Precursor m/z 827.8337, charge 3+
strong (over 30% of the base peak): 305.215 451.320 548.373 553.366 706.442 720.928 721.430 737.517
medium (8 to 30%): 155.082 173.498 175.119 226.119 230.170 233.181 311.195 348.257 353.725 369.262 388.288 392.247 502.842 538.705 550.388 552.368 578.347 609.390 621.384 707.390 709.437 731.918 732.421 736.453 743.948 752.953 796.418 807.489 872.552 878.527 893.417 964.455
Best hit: (tmtpro)-K(tmtpro)PGLTPSQSVATPGTK(tmtpro), secure, 99%
Modifications: a TMTpro tag on the N-terminus, a TMTpro tag on K1 and a TMTpro tag on K16 | Elemental formula: C92[13C]21H192N22[15N]6O32 | Calculated mass: 2480.4784 Da | Bonds covered: 11 of 15 | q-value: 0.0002 | Protein match: CTTNBP2 N-terminal like (Cttnbp2nl, A0ABK0LXY2) | Order taken from the database: P2-L4, P6-Q8
Explained peaks: y1 = 451.32 | y2 = 552.37 | y3 = 609.39 | y4 = 706.44 | y4++ = 353.73 | y5 = 807.49 | y6 = 878.53 | b1 = 737.52 | b1++ = 369.26 | b4++ = 502.84 | b5++ = 553.37 | b8++ = 709.44 | b9++ = 752.95 | b9-H2O++ = 743.95 | whole tag = 305.22

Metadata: Source species: Rattus norvegicus. Sample details: material: whole brain. Enzyme used for proteolysis: trypsin. The fragmentation method was HCD, and the measurements were made on Orbitrap Fusion.